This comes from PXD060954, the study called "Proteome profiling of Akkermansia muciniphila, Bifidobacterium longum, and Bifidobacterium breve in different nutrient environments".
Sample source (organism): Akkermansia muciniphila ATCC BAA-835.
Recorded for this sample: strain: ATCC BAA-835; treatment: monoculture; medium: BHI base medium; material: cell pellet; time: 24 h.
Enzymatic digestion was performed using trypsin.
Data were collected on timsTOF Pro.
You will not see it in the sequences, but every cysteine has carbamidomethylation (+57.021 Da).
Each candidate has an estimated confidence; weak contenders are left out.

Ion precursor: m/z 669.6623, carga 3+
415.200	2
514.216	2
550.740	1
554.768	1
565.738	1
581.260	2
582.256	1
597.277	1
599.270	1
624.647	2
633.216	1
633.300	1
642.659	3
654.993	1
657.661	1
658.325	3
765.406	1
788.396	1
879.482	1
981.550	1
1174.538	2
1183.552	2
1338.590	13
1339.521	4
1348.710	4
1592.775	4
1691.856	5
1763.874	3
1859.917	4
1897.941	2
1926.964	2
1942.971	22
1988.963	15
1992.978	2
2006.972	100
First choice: M(+15.99)PAVQEM(+15.99)AHTLAGKEPHK
Conf.: 60%
Observed mass: 2005.965 Da
Ion assignments:
mz,ion
879.482,y8
1592.775,y14
1691.856,y15
1859.917,y17
415.200,b4
514.216,b9^2
788.396,y14-NH3^2
2006.972,parent